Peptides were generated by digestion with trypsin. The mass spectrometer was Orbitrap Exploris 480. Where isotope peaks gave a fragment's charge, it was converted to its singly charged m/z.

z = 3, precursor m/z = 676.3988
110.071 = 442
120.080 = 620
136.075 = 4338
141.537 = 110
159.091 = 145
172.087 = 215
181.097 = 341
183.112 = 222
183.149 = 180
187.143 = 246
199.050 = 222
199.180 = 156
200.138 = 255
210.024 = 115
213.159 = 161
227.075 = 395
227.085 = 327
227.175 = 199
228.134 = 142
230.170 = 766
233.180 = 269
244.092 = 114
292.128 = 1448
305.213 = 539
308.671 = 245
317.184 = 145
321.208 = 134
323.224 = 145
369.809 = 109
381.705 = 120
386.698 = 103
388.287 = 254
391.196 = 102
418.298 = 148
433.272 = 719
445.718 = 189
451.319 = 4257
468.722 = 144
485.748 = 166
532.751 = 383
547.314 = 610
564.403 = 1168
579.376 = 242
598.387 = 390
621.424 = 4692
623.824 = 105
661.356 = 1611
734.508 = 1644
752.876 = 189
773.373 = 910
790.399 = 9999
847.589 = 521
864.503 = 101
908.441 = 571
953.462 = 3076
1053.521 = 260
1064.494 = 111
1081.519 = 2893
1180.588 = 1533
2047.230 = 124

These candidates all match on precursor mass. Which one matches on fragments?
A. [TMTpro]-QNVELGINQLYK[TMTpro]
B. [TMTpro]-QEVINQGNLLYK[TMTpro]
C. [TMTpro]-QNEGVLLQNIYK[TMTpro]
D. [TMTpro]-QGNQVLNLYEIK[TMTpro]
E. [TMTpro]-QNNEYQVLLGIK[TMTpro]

E

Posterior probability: 0.99
Fragment matches:
b4+: 790.399
y3+: 621.424
imm. Y: 136.075
y1+: 451.319
b5+: 953.462
b6+: 1081.519
y4+: 734.508
b3+: 661.356
b7+: 1180.588
internal YQ: 292.128
y2+: 564.403
b4-NH3+: 773.373
b1+: 433.272
b2+: 547.314
whole tag: 305.213
y5+: 847.589
a6+: 1053.521
internal QV-CO: 200.138
internal LL: 227.175
internal VL: 213.159
internal LL-CO: 199.180
internal QV: 228.134
internal NE: 244.092
b6-NH3+: 1064.494
internal YQV: 391.196